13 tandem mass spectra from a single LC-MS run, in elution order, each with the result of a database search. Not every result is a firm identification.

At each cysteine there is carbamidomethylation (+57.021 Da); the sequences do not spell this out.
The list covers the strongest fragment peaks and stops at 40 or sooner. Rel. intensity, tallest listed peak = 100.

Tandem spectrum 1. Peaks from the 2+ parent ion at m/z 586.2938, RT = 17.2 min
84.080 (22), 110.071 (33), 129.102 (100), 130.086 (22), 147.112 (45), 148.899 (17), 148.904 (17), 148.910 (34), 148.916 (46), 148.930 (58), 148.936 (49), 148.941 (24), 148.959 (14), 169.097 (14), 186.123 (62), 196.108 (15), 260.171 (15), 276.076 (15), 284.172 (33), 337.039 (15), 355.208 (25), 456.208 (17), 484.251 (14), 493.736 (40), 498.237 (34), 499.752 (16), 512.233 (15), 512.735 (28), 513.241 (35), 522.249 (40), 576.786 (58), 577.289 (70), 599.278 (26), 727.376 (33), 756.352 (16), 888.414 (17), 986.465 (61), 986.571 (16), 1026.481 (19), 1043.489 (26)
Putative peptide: GKGW[Oxidation]KDEAHK
Chance of being right: 75%
Alternative assignments: another sequence or form - 25%
Annotation: 84.08 immonium K-NH3, 110.07 immonium H, 129.10 y(1)-H2O, 130.09 y(1)-NH3, 147.11 y(1), 169.10 b(2)-NH3, 186.12 b(2), 284.17 y(2), 355.21 y(3), 484.25 y(4), 493.74 y(8)(2+), 513.24 b(9)(2+), 577.29 parent-H2O(2+), 599.28 y(5), 727.38 y(6), 888.41 b(8), 986.47 y(8)

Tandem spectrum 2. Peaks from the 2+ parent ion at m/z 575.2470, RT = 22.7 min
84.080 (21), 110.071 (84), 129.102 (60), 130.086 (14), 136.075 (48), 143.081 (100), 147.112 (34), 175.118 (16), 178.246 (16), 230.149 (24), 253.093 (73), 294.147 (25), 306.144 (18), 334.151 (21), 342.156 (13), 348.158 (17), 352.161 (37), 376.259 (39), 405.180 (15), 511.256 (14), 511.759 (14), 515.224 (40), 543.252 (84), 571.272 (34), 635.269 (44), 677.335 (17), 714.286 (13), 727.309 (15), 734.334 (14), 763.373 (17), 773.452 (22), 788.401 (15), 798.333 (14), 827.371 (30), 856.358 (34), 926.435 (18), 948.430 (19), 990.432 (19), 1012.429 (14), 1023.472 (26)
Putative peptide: not identified

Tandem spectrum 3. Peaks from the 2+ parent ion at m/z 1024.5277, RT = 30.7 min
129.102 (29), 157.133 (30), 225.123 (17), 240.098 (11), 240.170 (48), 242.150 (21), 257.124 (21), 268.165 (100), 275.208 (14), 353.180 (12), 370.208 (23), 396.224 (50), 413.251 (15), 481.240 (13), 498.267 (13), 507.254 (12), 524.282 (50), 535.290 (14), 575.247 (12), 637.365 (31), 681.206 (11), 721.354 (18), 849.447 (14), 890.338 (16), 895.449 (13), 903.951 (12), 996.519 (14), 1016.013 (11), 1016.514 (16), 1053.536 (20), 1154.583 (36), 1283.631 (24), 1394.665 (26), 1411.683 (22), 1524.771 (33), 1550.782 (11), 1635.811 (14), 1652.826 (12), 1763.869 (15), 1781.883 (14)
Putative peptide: [Delta:H(2)C(2)]-LQQQLQETGFKGEEMKK
Chance of being right: 75%
Alternative assignments: another sequence or form - 25%
Annotation: 129.10 y(1)-H2O, 240.17 a(2), 242.15 internal QL, 257.12 internal QQ, 268.17 b(2), 275.21 y(2), 370.21 internal QQL, 396.22 b(3), 498.27 internal QQQL, 507.25 b(4)-NH3, 524.28 b(4), 535.29 y(4), 637.37 b(5), 721.35 y(6), 849.45 y(7), 996.52 y(8), 1016.01 parent-NH3(2+), 1016.51 parent-NH3(2+) isotope, 1053.54 y(9), 1154.58 y(10), 1283.63 y(11), 1394.67 y(12)-NH3, 1411.68 y(12), 1524.77 y(13), 1635.81 y(14)-NH3, 1652.83 y(14), 1763.87 y(15)-NH3

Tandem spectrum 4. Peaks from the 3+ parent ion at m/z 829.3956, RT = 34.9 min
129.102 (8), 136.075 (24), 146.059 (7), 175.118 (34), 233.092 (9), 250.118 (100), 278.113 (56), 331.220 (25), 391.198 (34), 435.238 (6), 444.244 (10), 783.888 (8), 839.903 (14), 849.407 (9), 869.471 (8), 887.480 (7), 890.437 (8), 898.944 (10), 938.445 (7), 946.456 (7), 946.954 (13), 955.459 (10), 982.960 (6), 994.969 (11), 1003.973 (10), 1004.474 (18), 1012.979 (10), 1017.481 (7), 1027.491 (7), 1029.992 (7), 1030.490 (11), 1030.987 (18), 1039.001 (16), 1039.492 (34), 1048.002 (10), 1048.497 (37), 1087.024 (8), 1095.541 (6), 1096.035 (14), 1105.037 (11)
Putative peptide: NYIAN[Deamidated]NVMTYGEIDSRPTDRR
Chance of being right: 35%
Alternative assignments: another sequence or form - 65%
Annotation: 136.08 immonium Y, 175.12 y(1), 250.12 a(2), 278.11 b(2), 331.22 y(2), 391.20 b(3), 435.24 y(7)-H2O(2+), 444.24 y(7)(2+), 839.90 y(14)-H2O(2+), 869.47 y(7)-H2O, 887.48 y(7), 946.46 y(16)-H2O(2+), 946.95 y(16)-NH3(2+), 955.46 y(16)(2+), 1003.97 y(17)-H2O(2+), 1004.47 y(17)-H2O(2+) isotope, 1012.98 y(17)(2+), 1039.49 y(18)-H2O(2+), 1048.50 y(18)(2+), 1096.04 y(19)-H2O(2+), 1105.04 y(19)(2+)

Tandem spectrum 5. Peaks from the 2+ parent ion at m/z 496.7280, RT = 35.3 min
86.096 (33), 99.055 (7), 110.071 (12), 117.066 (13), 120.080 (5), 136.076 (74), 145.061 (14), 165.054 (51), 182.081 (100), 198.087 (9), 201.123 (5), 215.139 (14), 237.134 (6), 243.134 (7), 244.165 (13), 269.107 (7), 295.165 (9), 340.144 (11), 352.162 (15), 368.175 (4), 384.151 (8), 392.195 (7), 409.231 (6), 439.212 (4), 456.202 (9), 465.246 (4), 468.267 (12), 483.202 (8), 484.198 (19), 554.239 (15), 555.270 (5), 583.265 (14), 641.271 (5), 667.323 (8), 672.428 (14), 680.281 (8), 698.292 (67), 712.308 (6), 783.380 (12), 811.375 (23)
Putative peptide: GSAMHVDLY
Chance of being right: 99%
Mods: none
Calculated monoisotopic mass: 991.4433 Da
Peptide ends: one end was not made by the enzyme
Annotation: 86.10 immonium L/I, 110.07 immonium H, 117.07 a(2), 136.08 immonium Y, 145.06 b(2), 182.08 y(1), 198.09 b(3)-H2O, 237.13 internal HV, 269.11 internal MH, 295.17 y(2), 340.14 internal AMH, 352.16 internal HVD, 368.18 internal MHV, 439.21 internal AMHV, 456.20 a(5), 465.25 internal HVDL, 483.20 internal MHVD, 484.20 b(5), 555.27 a(6), 583.27 b(6), 680.28 b(7)-H2O, 698.29 b(7), 783.38 a(8), 811.38 b(8)

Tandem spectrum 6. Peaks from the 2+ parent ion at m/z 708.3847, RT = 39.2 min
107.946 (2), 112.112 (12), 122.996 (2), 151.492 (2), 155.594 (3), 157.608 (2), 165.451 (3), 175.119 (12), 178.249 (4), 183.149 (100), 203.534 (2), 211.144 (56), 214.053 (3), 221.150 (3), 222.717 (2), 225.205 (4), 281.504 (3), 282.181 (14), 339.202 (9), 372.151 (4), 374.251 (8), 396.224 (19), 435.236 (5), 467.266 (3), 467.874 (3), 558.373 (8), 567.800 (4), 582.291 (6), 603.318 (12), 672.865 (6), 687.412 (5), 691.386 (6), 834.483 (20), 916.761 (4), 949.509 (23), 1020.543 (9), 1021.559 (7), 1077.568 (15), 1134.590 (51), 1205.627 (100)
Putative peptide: [Delta:H(2)C(2)]-ALAGGADFEAIAKR
Chance of being right: 60%
Alternative assignments: another sequence or form - 40%
Annotation: 175.12 y(1), 183.15 a(2), 211.14 b(2), 282.18 b(3), 339.20 b(4), 374.25 y(3), 396.22 b(5), 467.27 b(6), 558.37 y(5), 567.80 y(11)(2+), 582.29 b(7), 603.32 y(12)(2+), 687.41 y(6), 834.48 y(7), 949.51 y(8), 1020.54 y(9), 1077.57 y(10), 1134.59 y(11), 1205.63 y(12)

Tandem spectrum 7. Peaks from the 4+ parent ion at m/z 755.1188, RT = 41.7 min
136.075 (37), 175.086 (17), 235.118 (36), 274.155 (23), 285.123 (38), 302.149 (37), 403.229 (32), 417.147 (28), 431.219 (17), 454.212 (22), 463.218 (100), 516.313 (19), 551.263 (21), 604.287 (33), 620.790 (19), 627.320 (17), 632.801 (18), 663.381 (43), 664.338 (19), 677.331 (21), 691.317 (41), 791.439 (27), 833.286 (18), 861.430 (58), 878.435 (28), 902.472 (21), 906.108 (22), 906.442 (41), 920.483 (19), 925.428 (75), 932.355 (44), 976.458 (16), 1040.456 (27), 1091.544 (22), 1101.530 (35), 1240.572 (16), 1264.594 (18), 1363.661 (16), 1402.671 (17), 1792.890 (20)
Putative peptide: VW[Oxidation]AGNARPEYLEYVITVDPHSPNM[Oxidation]AR
Chance of being right: 35%
Alternative assignments: another sequence or form - 65%
Annotation: 136.08 immonium Y, 235.12 internal PH, 274.16 a(2), 302.15 b(2), 431.22 y(8)-CH4SO(2+), 454.21 y(8)-H2O(2+), 463.22 y(8)(2+), 604.29 y(5), 620.79 y(11)(2+), 627.32 y(6)-CH4SO, 677.33 y(12)(2+), 691.32 y(6), 861.43 y(8)-CH4SO, 906.11 y(24)(3+), 906.44 y(24)(3+) isotope, 925.43 y(8), 976.46 y(9)-CH4SO, 1040.46 y(9), 1240.57 y(11), 1402.67 b(12)

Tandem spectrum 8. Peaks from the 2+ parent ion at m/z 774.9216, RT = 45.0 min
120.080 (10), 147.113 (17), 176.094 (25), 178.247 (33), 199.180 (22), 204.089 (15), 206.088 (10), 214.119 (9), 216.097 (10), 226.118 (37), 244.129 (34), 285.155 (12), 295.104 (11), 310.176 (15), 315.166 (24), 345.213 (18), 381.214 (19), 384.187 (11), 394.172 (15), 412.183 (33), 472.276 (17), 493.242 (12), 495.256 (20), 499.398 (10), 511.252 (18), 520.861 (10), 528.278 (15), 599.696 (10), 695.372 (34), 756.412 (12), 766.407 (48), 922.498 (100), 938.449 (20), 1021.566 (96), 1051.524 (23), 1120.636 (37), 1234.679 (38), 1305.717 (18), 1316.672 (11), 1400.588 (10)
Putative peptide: GSVANVVK[Formyl]ASLNAYK
Chance of being right: 90%
Mods: formylation on K8
Calculated monoisotopic mass: 1547.8308 Da
Annotation: 147.11 y(1), 214.12 internal NV, 226.12 b(3)-H2O, 244.13 b(3), 285.16 internal VAN, 310.18 y(2), 315.17 b(4), 381.21 y(3), 412.18 b(5)-NH3, 495.26 y(4), 511.25 b(6)-NH3, 528.28 b(6), 695.37 y(6), 766.41 y(7), 922.50 y(8), 1021.57 y(9), 1120.64 y(10), 1234.68 y(11), 1305.72 y(12)

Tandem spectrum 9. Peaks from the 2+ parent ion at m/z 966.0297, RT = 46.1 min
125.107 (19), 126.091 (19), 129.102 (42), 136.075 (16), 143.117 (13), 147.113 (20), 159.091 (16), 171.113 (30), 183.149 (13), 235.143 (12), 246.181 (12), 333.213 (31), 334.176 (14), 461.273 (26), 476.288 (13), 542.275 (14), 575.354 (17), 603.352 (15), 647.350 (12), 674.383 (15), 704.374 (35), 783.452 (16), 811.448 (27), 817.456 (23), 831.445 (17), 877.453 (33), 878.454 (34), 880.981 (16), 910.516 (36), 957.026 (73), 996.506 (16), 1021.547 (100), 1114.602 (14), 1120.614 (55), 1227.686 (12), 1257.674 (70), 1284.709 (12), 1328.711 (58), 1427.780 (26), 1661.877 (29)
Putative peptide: [Acetyl]-KVSFVAHVGFLGWQSVK
Chance of being right: 90%
Mods: acetylation on the N-terminus
Calculated monoisotopic mass: 1930.0465 Da
Annotation: 129.10 y(1)-H2O, 143.12 a(1), 147.11 y(1), 159.09 immonium W, 171.11 b(1), 246.18 y(2), 333.21 y(3), 334.18 internal VSF, 461.27 y(4), 575.35 a(5), 603.35 b(5), 647.35 y(5), 674.38 b(6), 704.37 y(6), 783.45 a(7), 811.45 b(7), 817.46 y(7), 831.45 y(15)(2+), 880.98 y(16)(2+), 910.52 b(8), 957.03 parent-H2O(2+), 1021.55 y(9), 1114.60 b(10), 1120.61 y(10), 1227.69 b(11), 1257.67 y(11), 1284.71 b(12), 1328.71 y(12), 1427.78 y(13), 1661.88 y(15)

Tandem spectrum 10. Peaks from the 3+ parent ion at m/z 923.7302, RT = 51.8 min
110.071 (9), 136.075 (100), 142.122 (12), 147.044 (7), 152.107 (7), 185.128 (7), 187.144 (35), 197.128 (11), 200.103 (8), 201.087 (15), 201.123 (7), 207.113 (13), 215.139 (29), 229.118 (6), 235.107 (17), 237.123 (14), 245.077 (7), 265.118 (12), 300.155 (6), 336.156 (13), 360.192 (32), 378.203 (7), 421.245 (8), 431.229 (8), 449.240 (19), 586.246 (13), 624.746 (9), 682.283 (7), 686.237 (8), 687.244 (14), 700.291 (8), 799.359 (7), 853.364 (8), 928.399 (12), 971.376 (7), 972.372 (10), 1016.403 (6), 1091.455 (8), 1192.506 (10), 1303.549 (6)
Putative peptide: LTYALDEVGYSIAQTYEVNHTEEA with an iron(III) ion in place of three protons (+52.911 Da); the site is not settled
Chance of being right: 40%
Alternative assignments: another sequence or form - 60%
Annotation: 110.07 immonium H, 136.08 immonium Y, 185.13 internal AL, 187.14 a(2), 197.13 b(2)-H2O, 200.10 internal AQ, 201.09 y(2)-H2O, 201.12 internal SI, 207.11 internal YA-CO, 215.14 b(2), 229.12 internal EV, 235.11 internal YA, 237.12 internal TY-CO, 265.12 internal TY, 336.16 internal TYA, 360.19 b(3)-H2O, 378.20 b(3), 421.25 a(4), 431.23 b(4)-H2O, 449.24 b(4), 586.25 y(5), 682.28 y(6)-H2O, 700.29 y(6), 799.36 y(7), 928.40 y(8), 1091.46 y(9), 1192.51 y(10), 1303.55 y(11)-NH3

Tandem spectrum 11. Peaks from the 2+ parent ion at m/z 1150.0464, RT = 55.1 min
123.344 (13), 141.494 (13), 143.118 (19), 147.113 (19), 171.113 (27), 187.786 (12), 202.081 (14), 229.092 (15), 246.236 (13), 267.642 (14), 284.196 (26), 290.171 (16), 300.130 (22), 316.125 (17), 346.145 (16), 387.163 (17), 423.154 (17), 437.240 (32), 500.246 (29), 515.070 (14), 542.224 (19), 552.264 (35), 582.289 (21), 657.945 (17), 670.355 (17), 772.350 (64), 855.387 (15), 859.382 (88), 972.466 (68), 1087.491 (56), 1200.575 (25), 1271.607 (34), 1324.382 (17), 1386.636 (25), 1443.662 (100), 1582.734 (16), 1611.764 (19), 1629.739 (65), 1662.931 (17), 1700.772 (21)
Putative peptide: AVLSNNAWGDALDISGYDFE[Methyl]K
Chance of being right: 90%
Mods: methylation on E20
Calculated monoisotopic mass: 2298.0804 Da
Annotation: 143.12 a(2), 147.11 y(1), 171.11 b(2), 202.08 internal SN, 229.09 internal NN, 284.20 b(3), 290.17 y(2), 300.13 internal NNA, 316.13 internal SNN, 387.16 internal SNNA, 423.15 internal SGYD, 437.24 y(3), 552.26 y(4), 582.29 b(6)-NH3, 670.36 b(7), 772.35 y(6), 859.38 y(7), 972.47 y(8), 1087.49 y(9), 1200.58 y(10), 1271.61 y(11), 1386.64 y(12), 1443.66 y(13), 1629.74 y(14), 1700.77 y(15)

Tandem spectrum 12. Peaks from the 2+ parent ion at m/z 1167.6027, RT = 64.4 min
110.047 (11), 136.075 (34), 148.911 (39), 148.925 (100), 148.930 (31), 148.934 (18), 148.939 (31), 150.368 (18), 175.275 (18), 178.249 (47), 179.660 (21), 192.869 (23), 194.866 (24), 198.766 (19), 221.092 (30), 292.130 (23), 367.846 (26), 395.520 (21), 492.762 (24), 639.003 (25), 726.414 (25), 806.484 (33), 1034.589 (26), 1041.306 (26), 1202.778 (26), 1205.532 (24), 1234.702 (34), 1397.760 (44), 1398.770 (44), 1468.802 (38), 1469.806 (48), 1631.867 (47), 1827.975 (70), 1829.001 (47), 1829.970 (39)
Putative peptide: GYATNPVYAYSLIDIIELYR
Chance of being right: 90%
Mods: none
Calculated monoisotopic mass: 2333.1943 Da
Peptide ends: one end was not made by the enzyme
Annotation: 136.08 immonium Y, 221.09 b(2), 292.13 b(3), 806.48 y(6), 1034.59 y(8), 1234.70 y(10), 1397.76 y(11), 1398.77 y(11) isotope, 1468.80 y(12), 1469.81 y(12) isotope, 1631.87 y(13), 1827.98 y(15)

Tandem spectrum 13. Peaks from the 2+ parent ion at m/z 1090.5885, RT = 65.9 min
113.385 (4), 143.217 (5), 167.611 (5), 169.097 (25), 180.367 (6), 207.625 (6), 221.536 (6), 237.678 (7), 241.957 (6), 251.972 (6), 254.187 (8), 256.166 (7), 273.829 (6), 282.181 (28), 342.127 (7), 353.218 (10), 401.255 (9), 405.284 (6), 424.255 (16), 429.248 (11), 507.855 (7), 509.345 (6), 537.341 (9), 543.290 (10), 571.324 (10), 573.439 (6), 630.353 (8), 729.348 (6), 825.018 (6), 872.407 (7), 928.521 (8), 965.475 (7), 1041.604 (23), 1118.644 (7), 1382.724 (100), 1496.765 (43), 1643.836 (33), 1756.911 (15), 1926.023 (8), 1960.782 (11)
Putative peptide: AALPAIFNPEDLNALE[Methyl]QALR
Chance of being right: 35%
Alternative assignments: another sequence or form - 65%
Annotation: 169.10 internal PA, 256.17 b(3), 282.18 internal ALP, 342.13 internal PED, 353.22 b(4), 424.26 b(5), 429.25 internal PAIF, 509.35 a(6), 537.34 b(6), 543.29 internal PAIFN, 630.35 y(5), 928.52 y(8), 1041.60 y(9), 1382.72 y(12), 1496.77 y(13), 1643.84 y(14), 1756.91 y(15)

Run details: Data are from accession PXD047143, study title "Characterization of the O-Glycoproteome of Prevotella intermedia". Origin (species): Prevotella intermedia ATCC 25611 = DSM 20706. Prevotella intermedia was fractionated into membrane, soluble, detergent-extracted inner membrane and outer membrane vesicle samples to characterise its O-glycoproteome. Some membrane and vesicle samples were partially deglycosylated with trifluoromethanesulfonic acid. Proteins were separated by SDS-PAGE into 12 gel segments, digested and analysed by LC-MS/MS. Recorded for this sample: strain: ATCC 25611. The enzyme used for digestion was trypsin. MS/MS acquired on Orbitrap Fusion Lumos.